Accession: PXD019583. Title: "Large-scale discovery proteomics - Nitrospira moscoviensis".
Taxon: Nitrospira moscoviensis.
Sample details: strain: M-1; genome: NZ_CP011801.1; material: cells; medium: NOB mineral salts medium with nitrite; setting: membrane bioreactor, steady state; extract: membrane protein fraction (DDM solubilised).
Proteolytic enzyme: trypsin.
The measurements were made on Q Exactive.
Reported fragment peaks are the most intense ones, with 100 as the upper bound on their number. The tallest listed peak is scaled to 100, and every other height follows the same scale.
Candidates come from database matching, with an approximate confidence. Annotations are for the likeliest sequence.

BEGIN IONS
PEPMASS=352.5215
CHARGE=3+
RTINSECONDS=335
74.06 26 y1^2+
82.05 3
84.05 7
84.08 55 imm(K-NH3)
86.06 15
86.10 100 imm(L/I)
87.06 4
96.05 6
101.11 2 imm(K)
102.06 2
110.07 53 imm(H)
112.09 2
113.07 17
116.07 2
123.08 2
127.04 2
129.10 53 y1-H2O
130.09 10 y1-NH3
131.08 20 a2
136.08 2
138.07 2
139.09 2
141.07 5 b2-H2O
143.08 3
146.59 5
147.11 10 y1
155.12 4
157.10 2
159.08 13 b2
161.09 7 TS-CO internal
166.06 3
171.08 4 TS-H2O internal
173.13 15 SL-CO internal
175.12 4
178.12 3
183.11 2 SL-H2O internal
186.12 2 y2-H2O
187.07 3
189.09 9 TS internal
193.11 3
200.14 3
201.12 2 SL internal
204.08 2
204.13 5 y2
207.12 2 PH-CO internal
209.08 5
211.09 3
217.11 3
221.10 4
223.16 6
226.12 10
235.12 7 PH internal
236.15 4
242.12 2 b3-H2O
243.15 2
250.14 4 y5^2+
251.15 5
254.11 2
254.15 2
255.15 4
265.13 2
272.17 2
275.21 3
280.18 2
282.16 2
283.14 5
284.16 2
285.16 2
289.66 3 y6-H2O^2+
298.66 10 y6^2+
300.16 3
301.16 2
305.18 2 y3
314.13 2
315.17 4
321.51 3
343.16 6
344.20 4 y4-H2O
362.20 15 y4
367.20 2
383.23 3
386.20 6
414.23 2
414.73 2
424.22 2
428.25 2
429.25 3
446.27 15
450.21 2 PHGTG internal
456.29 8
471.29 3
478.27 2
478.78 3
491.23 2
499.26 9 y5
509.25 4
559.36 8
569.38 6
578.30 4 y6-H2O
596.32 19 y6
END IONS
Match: GTTSLPHGTGK
Probability correct: 99%
Chemical formula: C44H74N14O16; Calculated mass: 1054.5407 Da; Precursor mass error: +1.8 ppm; Share of listed intensity explained: 64%; Backbone bonds with an ion: 7 of 10; From protein: Large ribosomal subunit protein uL1 (rplA, A0A0K2G9K8); Residues: 57-67; Residues the ladder does not order: G1-T2, T3-L5